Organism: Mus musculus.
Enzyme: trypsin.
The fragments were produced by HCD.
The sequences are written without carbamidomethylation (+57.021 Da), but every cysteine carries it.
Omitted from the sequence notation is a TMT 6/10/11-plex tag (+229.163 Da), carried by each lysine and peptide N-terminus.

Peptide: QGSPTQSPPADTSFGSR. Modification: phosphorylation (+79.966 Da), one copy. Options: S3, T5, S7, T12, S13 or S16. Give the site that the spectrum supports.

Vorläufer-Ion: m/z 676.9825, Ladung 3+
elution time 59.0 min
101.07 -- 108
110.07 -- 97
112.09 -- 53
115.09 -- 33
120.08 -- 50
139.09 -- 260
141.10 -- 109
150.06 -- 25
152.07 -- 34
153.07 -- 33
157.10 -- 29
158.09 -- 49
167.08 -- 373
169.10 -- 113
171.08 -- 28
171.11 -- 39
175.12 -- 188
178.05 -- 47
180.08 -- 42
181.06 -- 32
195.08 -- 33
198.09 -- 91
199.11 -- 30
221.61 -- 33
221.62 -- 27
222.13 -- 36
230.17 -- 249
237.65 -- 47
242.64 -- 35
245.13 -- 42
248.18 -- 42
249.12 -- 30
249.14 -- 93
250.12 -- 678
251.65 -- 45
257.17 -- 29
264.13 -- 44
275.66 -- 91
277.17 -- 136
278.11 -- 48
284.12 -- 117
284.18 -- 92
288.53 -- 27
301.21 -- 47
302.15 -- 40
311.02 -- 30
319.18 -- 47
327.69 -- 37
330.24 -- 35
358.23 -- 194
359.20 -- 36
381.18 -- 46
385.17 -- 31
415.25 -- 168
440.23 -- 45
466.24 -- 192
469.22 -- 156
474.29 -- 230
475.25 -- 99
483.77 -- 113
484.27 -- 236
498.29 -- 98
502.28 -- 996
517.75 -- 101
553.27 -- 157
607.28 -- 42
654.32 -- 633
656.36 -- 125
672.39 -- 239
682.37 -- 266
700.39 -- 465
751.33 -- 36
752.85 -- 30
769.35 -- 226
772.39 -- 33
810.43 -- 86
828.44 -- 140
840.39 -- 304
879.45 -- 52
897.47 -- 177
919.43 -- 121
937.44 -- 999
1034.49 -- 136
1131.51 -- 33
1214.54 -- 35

Answer: S7 (QGSPTQS(ph)PPADTSFGSR). What is seen for b5 at 700.39 and b6 at 828.44 fits S7 and does not fit T5. It is S7, and not S3, that fits b3 at 502.28, b5 at 700.39 and b6 at 828.44. Looking at y6 at 654.32, y8 at 840.39 and y9 at 937.44, the match is with S7, not with T12.

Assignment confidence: 0.99
What each peak is: 101.07 (Q immonium), 112.09 (R-NH3 immonium), 120.08 (F immonium), 141.10 (internal PA-CO), 158.09 (y1-NH3), 169.10 (internal PA), 171.11 (internal PT-CO), 175.12 (y1), 199.11 (internal PT), 230.17 (cleaved tag), 245.13 (y2-NH3), 284.12 (internal PAD), 302.15 (y3-NH3), 319.18 (y3), 330.24 (a1), 358.23 (b1), 381.18 (internal PPAD), 385.17 (internal PADT), 415.25 (b2), 466.24 (y4), 469.22 (y9++), 474.29 (a3), 484.27 (b3-H2O), 502.28 (b3), 517.75 (y10++), 553.27 (y5), 654.32 (y6), 672.39 (a5), 682.37 (b5-H2O), 700.39 (b5), 751.33 (y7-H2O), 769.35 (y7), 810.43 (b6-H2O), 828.44 (b6), 840.39 (y8), 897.47 (b7-H3PO4), 919.43 (y9-H2O), 937.44 (y9), 1034.49 (y10)